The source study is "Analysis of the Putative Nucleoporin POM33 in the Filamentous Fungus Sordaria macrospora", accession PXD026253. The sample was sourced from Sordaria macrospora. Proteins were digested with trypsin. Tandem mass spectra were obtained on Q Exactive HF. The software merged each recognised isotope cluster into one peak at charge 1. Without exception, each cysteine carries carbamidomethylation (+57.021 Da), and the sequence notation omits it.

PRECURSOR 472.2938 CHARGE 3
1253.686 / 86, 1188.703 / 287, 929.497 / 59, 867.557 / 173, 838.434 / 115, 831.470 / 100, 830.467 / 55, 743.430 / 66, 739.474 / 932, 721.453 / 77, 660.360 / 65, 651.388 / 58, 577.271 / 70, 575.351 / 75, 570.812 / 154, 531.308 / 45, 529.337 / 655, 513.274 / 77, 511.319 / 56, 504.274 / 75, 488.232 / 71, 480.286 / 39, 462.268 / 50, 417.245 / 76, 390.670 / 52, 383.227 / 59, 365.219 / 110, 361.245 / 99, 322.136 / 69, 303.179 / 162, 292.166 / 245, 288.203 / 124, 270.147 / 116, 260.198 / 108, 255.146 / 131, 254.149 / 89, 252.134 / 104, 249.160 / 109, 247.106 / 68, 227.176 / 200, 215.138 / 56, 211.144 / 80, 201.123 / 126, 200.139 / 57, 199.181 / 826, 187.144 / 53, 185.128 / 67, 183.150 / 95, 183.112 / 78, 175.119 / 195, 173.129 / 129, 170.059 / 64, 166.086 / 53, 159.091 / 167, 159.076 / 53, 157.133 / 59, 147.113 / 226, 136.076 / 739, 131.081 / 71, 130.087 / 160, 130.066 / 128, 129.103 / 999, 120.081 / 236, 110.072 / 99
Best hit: LLSAYKPLPATIK (99%)
Chemical formula: C68H115N15O17; Monoisotopic mass: 1413.8595 Da; Mass error: +0.0 ppm; Matched intensity: 65%; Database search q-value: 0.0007; Taxon: Sordaria macrospora; Order not fixed by the main ion series: S3-K6, P7-L8, P9-A10
Peak assignments:
ion	m/z
y1	147.11
y2	260.20
y3	361.25
y5	529.34
y7	739.47
y11	1188.70
b2	227.18
y1-H2O	129.10
y1-NH3	130.09
y5-H2O	511.32
a2	199.18
SA-CO internal	131.08
SA internal	159.08
LS-CO internal	173.13
LS-H2O internal	183.11
PL-CO internal	183.15
TI-CO internal	187.14
LS internal	201.12
PL internal	211.14
TI internal	215.14
PAT-H2O internal	252.13
PAT internal	270.15
YK internal	292.17
LPAT internal	383.23
PLPAT internal	480.29
imm. Y	136.08